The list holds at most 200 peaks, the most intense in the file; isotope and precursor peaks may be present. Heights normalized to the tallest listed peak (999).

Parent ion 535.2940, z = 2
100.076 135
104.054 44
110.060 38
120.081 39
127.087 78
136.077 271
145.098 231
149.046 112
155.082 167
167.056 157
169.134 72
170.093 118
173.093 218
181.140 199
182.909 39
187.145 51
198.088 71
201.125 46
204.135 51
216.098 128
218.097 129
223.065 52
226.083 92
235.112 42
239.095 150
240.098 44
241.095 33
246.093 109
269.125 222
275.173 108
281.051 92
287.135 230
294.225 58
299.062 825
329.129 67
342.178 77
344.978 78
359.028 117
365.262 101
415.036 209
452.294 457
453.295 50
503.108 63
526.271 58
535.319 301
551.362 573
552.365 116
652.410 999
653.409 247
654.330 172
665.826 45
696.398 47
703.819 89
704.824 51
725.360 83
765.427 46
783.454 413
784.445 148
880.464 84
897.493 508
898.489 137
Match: ATNMTVSAIR[+6.0201]
Confidence: 0.99
Modified residues: a heavy SILAC label on R10 | Monoisotopic mass: 1068.5693 Da | Error: +3.9 ppm | Explained intensity: 57% | Bonds covered: 8 of 9 | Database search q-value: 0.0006 | Residues the ladder does not order: A1-T2
Interpreted peaks:
- 104.05: imm(M)
- 145.10: a(2)
- 155.08: b(2)-H2O
- 173.09: b(2)
- 181.14: y(1)
- 198.09: internal TN-H2O
- 201.13: internal TV
- 216.10: internal TN
- 218.10: internal NM-CO
- 246.09: internal NM
- 269.13: b(3)-H2O
- 287.14: b(3)
- 294.23: y(2)
- 365.26: y(3)
- 452.29: y(4)
- 453.30: y(4) 13C
- 551.36: y(5)
- 552.37: y(5) 13C
- 652.41: y(6)
- 653.41: y(6) 13C
- 783.45: y(7)
- 880.46: y(8)-NH3
- 897.49: y(8)
- 898.49: y(8) 13C

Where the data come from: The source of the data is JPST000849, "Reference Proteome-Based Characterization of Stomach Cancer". Sample: Homo sapiens. Conditions of this sample: strain: MKN-74; material: cells; health: stomach cancer; fraction: fraction 7. Digest: trypsin. Instrument used: Q Exactive. Fragmentation used: HCD.